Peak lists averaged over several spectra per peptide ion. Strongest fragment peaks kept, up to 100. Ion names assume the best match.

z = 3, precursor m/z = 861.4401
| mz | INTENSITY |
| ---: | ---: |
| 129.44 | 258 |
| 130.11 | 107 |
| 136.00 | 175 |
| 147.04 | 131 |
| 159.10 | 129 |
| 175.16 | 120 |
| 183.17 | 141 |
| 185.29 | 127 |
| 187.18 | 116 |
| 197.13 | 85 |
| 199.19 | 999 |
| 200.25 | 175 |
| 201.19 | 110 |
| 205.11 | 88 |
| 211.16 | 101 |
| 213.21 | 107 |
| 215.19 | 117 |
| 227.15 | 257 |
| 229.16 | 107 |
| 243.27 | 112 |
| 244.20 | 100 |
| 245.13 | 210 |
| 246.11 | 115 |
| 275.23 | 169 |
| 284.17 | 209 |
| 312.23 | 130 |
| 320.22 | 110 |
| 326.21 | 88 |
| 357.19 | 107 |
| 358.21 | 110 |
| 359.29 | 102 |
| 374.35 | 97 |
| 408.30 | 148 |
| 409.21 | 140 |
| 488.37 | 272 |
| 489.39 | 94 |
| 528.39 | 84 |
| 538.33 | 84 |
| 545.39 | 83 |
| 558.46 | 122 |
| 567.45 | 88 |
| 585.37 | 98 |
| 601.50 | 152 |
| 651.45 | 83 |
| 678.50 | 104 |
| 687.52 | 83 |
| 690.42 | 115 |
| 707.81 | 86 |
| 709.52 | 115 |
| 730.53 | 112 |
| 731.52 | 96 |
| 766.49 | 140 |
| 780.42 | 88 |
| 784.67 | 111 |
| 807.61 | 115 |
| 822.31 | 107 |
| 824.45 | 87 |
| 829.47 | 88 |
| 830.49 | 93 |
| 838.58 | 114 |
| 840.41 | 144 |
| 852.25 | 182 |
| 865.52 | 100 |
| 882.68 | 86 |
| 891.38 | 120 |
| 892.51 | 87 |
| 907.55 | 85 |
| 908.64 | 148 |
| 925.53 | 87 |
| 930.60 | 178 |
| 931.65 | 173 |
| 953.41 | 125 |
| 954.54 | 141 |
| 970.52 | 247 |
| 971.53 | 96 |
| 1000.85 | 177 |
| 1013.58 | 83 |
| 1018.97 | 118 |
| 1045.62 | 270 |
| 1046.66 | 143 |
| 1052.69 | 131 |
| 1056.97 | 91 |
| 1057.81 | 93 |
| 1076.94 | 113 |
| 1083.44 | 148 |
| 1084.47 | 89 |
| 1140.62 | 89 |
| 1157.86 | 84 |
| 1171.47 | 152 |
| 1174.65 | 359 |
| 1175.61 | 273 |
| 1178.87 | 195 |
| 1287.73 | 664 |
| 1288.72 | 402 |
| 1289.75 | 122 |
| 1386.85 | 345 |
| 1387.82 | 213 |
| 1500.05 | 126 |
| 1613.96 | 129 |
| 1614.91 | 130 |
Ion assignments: 199.19 is a2, 1287.73 is y11, 1288.72 is y11 isotope, 1174.65 is y10, 1386.85 is y12, 1175.61 is y10 isotope, 488.37 is y4, 1045.62 is y9, 227.15 is b2, 1387.82 is y12 isotope, 284.17 is b3, 1178.87 is y20 2+, 930.60 is y8, 136.00 is imm. Y, 275.23 is y2, 601.50 is y5, 1083.44 is b9, 1046.66 is y9 isotope, 954.54 is y16 2+, 147.04 is y1, 1614.91 is y14 isotope, 1613.96 is y14, 1018.97 is y17 2+, 807.61 is y14 2+, 838.58 is b7, 730.53 is y6, 130.11 is y1-NH3, 374.35 is y3, 489.39 is y4 isotope, 1084.47 is b9 isotope
Candidate: IIGFDEYMNLVLEDAEEINVKK (very strong, 99%)
Modified residues: none | Matched intensity: 45% | Residues whose order the peaks leave open: F4-D5, A15-E16

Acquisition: Sample origin: Zea mays. Peptides were fragmented with HCD. Fragment m/z values are accurate only to about 0.5.